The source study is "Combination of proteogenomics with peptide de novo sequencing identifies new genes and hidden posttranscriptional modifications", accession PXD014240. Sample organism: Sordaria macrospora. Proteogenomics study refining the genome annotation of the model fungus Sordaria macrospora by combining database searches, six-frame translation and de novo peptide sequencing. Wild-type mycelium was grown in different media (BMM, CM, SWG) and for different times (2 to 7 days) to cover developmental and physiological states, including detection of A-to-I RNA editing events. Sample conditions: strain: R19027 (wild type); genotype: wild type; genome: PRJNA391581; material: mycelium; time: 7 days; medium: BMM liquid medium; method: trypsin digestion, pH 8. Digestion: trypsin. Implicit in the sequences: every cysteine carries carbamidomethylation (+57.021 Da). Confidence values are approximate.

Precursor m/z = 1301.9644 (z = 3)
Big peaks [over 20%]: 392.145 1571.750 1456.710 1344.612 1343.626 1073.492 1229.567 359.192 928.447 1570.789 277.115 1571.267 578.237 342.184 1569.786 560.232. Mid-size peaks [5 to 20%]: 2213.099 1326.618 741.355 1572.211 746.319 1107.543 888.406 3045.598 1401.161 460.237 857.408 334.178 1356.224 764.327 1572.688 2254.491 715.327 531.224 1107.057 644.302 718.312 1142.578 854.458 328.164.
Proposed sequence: SVFEDWPLMLESGEAPSMTNILINGVGQFGSHTPDK - 90%
Intensity explained: 67%
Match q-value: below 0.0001
From protein: Multicopper oxidase (SMACR_03042, A0A8S8ZTW7)
Location: 304-339
Precursor neutral mass: 3902.871 Da
Order taken from the database: S1-F3, E4-D5, P7-E14, P16-I21, G25-V26, G27-Q28, G30-H32, P34-K36
Fragment annotation: 359.192 (y3+) | 460.237 (y4+) | 741.355 (y7+) | 888.406 (y8+) | 1073.492 (y10+) | 1229.567 (y12+) | 1343.626 (y13+) | 1456.710 (y14+) | 1569.786 (y15+) | 2213.099 (y21+) | 1107.057 (y21++) | 1142.578 (y22++) | 1570.789 (y30++) | 334.178 (b3+) | 578.237 (b5+) | 764.327 (b6+) | 1326.618 (y13-NH3+) | 560.232 (b5-H2O+) | 746.319 (b6-H2O+) | 277.115 (int(FE)) | 342.184 (int(PLM)) | 392.145 (int(FED)) | 531.224 (int(PSMTN)) | 644.302 (int(PSMTNI))